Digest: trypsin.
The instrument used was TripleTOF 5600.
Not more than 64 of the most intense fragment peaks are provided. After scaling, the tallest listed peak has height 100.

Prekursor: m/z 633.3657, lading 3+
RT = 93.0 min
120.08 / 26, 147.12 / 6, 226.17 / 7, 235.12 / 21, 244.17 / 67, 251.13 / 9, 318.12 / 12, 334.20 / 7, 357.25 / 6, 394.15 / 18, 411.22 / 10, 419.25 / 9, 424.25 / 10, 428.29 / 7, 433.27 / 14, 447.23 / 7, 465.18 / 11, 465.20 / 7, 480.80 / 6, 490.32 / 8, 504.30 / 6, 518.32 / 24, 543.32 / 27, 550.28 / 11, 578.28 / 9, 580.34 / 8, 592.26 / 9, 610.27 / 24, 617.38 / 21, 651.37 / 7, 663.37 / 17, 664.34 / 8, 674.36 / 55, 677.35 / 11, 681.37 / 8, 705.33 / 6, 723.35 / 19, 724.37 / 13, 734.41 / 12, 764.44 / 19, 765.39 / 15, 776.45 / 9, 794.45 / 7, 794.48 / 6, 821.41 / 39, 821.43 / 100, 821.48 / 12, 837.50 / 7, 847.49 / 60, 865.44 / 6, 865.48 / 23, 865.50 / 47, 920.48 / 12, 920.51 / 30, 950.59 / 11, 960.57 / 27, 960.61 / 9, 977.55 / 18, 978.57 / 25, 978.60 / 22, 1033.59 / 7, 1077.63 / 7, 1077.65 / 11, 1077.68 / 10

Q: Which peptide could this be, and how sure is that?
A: IAPHVVFTLVFMDALPK - very high, 99%

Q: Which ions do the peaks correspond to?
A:
mz,ion
821.43,y7
244.17,y2
847.49,b8-18
674.36,y6
865.50,b8
960.57,b9-18
543.32,y5
120.08,immonium F
978.57,b9
518.32,b5
617.38,b6
235.12,internal-PH
764.44,b7
394.15,internal-FMD
920.48,y8
1077.65,b10
465.18,internal-FMDA
950.59,a9
424.25,b8-18^2
411.22,y7^2
419.25,b4
490.32,a5
428.29,y4
837.50,a8
1033.59,y9
480.80,b9-18^2
147.12,y1
357.25,y3

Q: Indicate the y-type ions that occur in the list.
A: y1, y2, y3, y4, y5, y6, y7, y8 and y9.

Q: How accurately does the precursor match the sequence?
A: Taking 633.3585 as the calculated m/z, the error equals +11.4 ppm.